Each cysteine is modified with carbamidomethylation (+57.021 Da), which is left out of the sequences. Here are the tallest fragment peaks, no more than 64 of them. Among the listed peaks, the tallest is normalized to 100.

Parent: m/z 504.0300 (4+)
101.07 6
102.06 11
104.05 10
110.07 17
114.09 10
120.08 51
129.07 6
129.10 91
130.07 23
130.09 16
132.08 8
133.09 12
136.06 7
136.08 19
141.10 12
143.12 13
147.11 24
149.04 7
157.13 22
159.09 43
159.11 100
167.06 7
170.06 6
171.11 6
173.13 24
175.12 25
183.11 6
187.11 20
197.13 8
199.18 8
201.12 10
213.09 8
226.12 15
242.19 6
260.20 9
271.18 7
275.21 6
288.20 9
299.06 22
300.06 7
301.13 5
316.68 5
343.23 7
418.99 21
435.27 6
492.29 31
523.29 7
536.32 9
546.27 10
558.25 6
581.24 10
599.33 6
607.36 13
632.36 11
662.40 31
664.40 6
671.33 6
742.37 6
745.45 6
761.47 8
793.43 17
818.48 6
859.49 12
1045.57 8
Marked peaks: 147.11 (y1) | 260.20 (y2) | 632.36 (y5) | 316.68 (y5^2) | 745.45 (y6) | 859.49 (y7) | 1045.57 (y8) | 523.29 (y8^2) | 742.37 (b7) | 129.10 (y1-H2O) | 130.09 (y1-NH3) | 242.19 (y2-H2O) | 157.13 (a2) | 101.07 (Q immonium) | 102.06 (E immonium) | 159.09 (W immonium)
Candidates:
1. ALKAQN(deam)DLIWNIKDELK (tentative)
2. ALKAQ(deam)NDLIWNIKDELK (speculative)
Protein: Poly [ADP-ribose] polymerase 1 (PARP1, P09874); Measured neutral mass: 2012.091 Da

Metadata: Species of origin: Homo sapiens. The digest was prepared with trypsin. Note that fragmentation was by HCD.